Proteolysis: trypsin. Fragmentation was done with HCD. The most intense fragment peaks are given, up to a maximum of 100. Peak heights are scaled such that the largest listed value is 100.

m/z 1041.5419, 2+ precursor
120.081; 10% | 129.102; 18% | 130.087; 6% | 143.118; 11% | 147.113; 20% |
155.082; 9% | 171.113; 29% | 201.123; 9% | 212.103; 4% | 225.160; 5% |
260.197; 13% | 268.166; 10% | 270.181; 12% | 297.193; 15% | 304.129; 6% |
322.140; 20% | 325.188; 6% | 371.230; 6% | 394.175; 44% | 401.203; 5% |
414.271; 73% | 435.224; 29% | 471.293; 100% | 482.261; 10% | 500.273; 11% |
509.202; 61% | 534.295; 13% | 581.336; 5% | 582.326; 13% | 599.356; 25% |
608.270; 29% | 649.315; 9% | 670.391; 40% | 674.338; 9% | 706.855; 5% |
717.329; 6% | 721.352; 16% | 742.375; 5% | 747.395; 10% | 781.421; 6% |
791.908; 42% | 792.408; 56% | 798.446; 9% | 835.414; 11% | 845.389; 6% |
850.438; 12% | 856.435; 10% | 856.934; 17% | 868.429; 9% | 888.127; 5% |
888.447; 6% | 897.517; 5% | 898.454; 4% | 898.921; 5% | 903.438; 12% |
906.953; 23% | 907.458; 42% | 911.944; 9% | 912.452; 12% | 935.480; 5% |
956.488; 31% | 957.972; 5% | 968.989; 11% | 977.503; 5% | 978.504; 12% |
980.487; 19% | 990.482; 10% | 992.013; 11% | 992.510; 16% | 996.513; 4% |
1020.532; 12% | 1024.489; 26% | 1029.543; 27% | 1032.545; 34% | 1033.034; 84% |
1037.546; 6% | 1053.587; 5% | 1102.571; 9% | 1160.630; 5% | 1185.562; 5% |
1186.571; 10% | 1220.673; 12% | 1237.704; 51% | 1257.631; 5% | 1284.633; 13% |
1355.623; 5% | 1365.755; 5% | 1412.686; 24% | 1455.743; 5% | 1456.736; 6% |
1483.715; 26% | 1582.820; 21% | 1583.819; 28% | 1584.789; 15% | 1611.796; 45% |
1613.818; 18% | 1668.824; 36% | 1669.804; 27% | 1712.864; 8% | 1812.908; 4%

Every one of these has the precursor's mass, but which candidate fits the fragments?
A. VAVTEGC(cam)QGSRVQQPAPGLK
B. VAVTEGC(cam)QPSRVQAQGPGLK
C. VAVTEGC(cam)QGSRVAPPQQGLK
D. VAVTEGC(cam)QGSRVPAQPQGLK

The answer is B, VAVTEGC(cam)QPSRVQAQGPGLK. Matched b and y ions by option: 20 for A, 32 for B, 21 for C and 21 for D.

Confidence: 99%
Peaks accounted for: 129.10 = y1-H2O | 130.09 = y1-NH3 | 143.12 = a2 | 147.11 = y1 | 155.08 = GP internal | 171.11 = b2 | 201.12 = VT internal | 212.10 = GPG internal | 260.20 = y2 | 268.17 = PGL internal | 270.18 = b3 | 325.19 = GPGL internal | 371.23 = b4 | 401.20 = AVTE internal | 414.27 = y4 | 471.29 = y5 | 482.26 = b5-H2O | 500.27 = b5 | 582.33 = y6-NH3 | 599.36 = y6 | 670.39 = y7 | 706.86 = b13++ | 717.33 = b7 | 742.38 = b14++ | 781.42 = y8-NH3 | 791.91 = y15++ | 792.41 = y15++ 13C | 798.45 = y8 | 845.39 = b8 | 856.44 = y16++ | 856.93 = y16++ 13C | 897.52 = y9 | 898.45 = y17-NH3++ | 903.44 = b18-NH3++ | 906.95 = y17++ | 907.46 = y17++ 13C | 911.94 = b18++ | 912.45 = b18++ 13C | 956.49 = y18++ | 992.01 = y19++ | 992.51 = y19++ 13C | 1032.55 = p-H2O++ | 1033.03 = p-NH3++ | 1185.56 = b11 | 1220.67 = y12-NH3 | 1237.70 = y12 | 1284.63 = b12 | 1365.76 = y13 | 1412.69 = b13 | 1455.74 = a14 | 1456.74 = a14 13C | 1483.72 = b14 | 1582.82 = y15 | 1583.82 = y15 13C | 1611.80 = b15 | 1668.82 = b16 | 1812.91 = y17